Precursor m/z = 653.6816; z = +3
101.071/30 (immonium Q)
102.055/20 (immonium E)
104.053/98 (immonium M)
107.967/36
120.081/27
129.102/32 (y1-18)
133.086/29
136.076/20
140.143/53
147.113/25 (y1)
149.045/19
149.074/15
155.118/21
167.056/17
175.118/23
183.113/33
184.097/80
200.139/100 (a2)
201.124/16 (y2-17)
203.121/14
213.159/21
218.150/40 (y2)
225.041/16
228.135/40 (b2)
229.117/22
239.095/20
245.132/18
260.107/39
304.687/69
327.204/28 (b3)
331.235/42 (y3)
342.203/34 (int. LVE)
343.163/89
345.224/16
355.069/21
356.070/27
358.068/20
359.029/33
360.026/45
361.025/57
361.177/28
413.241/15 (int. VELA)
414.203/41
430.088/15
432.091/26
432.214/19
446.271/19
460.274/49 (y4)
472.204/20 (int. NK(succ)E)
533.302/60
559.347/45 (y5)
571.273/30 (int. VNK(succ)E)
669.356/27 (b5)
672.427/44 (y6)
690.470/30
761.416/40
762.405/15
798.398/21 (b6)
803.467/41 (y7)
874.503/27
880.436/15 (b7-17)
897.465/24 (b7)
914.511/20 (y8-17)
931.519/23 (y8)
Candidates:
- NLVNK(succ)EVMQMLVELAK [99%]
PTMs: succinylation on K5
Formula: C85H147N21O27S2
Calculated mass: 1958.0217 Da
Mass error: +0.7 ppm
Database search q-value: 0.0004

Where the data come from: Sampled organism(s): Mus musculus. Conditions of this sample: strain: C57BL/6; material: brain tissue; treatment: sham (saline injection); time: 3 days after surgery; extract: succinyllysine-enriched peptides. Digestion enzyme: trypsin. Precursors were fragmented using HCD; instrument: Q Exactive HF.